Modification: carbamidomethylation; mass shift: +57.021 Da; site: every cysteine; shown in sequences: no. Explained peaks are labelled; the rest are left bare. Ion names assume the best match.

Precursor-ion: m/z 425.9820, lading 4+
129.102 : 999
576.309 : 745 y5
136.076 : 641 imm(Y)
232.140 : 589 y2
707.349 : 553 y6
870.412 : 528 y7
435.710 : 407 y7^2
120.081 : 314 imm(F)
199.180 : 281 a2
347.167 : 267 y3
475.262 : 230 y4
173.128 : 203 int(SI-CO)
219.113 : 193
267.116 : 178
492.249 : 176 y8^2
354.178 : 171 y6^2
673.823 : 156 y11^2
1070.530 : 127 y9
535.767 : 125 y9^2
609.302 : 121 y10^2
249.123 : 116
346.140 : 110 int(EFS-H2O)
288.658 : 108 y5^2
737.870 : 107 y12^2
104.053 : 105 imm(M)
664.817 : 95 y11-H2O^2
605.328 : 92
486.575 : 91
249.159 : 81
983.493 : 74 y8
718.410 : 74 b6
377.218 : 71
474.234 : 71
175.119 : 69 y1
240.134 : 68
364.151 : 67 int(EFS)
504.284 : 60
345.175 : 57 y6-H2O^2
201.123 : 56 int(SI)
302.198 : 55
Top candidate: LIKEFSIYMTKDGR [0.99]
Elemental formula: C77H125N19O22S
Matched intensity: 76%
Cleavages seen: 12 of 13
Observed mass: 1699.899 Da
Residues whose order the peaks leave open: none

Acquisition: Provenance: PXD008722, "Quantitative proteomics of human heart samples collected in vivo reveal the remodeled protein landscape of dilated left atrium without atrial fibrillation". Biological source: Homo sapiens. Digestion enzyme: trypsin. Setup: Q Exactive, HCD.